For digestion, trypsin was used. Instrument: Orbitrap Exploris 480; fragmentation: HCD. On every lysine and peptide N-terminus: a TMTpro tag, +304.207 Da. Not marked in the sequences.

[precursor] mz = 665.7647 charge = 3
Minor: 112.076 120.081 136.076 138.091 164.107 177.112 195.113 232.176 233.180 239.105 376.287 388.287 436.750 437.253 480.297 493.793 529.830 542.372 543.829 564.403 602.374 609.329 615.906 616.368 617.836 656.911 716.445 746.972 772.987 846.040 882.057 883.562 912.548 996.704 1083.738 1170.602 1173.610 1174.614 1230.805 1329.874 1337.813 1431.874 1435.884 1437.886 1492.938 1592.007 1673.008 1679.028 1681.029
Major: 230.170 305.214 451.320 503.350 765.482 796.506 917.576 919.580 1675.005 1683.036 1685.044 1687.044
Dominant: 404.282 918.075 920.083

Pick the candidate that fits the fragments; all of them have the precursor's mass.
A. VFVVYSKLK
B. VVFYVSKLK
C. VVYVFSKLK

The peptide is VVYVFSKLK (C). Matched b and y ions stand at 12 for A, 15 for B and 19 for C.

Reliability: near certain
Identified fragments:
451.320,y(1)
564.403,y(2)
996.704,y(3)
1083.738,y(4)
542.372,y(4)++
1230.805,y(5)
615.906,y(5)++
1329.874,y(6)
1492.938,y(7)
746.972,y(7)++
1592.007,y(8)
796.506,y(8)++
404.282,b(1)
503.350,b(2)
765.482,b(4)
912.548,b(5)
1431.874,b(7)
716.445,b(7)++
772.987,b(8)++
376.287,a(1)
120.081,imm F
136.076,imm Y
305.214,cleaved tag